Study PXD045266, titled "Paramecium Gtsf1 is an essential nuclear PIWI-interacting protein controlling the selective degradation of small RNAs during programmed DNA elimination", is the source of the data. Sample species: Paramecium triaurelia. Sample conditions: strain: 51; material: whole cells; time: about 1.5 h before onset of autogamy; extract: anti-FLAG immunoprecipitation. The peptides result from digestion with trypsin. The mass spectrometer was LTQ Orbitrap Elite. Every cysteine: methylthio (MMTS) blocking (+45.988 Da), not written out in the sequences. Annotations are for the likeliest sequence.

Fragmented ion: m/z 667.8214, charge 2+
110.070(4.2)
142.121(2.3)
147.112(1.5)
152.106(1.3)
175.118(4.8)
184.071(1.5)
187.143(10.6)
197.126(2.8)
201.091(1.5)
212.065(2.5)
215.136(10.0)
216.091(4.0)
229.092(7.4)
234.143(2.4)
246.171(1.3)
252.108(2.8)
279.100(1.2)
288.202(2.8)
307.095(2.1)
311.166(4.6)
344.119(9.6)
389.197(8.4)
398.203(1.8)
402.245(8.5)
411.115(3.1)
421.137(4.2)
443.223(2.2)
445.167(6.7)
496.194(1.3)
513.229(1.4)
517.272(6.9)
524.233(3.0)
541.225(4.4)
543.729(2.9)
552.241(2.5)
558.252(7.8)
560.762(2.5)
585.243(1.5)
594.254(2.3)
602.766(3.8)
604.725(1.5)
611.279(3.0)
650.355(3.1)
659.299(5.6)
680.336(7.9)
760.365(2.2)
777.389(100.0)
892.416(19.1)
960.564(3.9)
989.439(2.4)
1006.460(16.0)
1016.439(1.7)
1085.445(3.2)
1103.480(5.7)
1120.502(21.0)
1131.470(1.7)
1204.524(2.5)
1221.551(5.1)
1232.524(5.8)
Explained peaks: y1 at 175.118; y2 at 288.202; y3 at 402.245; y4 at 517.272; y5 at 680.336; y6 at 777.389; y6²⁺ at 389.197; y7 at 892.416; y8 at 1006.460; y9 at 1120.502; y10 at 1221.551; y10²⁺ at 611.279; b2 at 215.136; b4 at 443.223; b5 at 558.252; y6-NH3 at 760.365; y8-NH3 at 989.439; y9-NH3 at 1103.480; y9-NH3²⁺ at 552.241; y10-NH3 at 1204.524; y10-NH3²⁺ at 602.766; b2-H2O at 197.126; b5-NH3 at 541.225; a2 at 187.143; precursor-NH3²⁺ at 659.299; internal NN at 229.092; internal YD at 279.100; internal NND at 344.119; internal TNND at 445.167
ID: LTNNDPYDNIR, probability 99%
Calculated monoisotopic mass: 1333.6262 Da; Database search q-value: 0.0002